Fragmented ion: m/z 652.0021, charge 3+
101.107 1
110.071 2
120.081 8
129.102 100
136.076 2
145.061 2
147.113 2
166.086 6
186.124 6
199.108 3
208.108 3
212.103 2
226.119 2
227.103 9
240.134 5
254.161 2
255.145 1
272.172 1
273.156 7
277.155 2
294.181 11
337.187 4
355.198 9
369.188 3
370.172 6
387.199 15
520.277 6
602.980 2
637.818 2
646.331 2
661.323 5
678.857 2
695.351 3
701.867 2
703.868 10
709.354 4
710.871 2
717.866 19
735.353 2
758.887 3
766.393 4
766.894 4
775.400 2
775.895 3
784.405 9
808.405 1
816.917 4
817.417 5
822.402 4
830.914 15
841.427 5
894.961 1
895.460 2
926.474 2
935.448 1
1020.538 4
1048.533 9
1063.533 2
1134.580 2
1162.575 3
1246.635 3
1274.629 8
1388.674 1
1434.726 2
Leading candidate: SGKNPNHFRPEGLPEKF [high]
Mods: none | Molecular formula: C88H132N26O25 | Precursor error: -0.6 ppm | Share of listed intensity explained: 51% | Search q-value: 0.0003 | Protein match: Serum amyloid A-4 protein (Saa4, P31532) | Species: Mus musculus
Ion assignments:
immonium K	101.107
immonium H	110.071
immonium F	120.081
b2	145.061
y1	166.086
internal-GK	186.124
internal-PE-CO	199.108
internal-NP	212.103
internal-PE	227.103
internal-RP	254.161
b3-H2O	255.145
b3	273.156
y2-NH3	277.155
y2	294.181
internal-PEK-H2O	337.187
internal-PEK	355.198
b4-H2O	369.188
b4-NH3	370.172
b4	387.199
y4	520.277
p-NH3+++	646.331
b12++	661.323
y11++	678.857
b13-NH3++	709.354
b13++	717.866
b7	735.353
b14++	766.393
b14++ isotope	766.894
y13-H2O++	775.400
y13-NH3++	775.895
y13++	784.405
b15-NH3++	822.402
b15++	830.914
y14++	841.427
b16++	894.961
b16++ isotope	895.460
b13	1434.726

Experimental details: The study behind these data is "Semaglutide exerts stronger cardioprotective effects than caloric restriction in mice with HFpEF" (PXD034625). Taxon: Mus musculus. The sample: material: blood plasma. enzyme=trypsin. MS/MS fragmentation: HCD.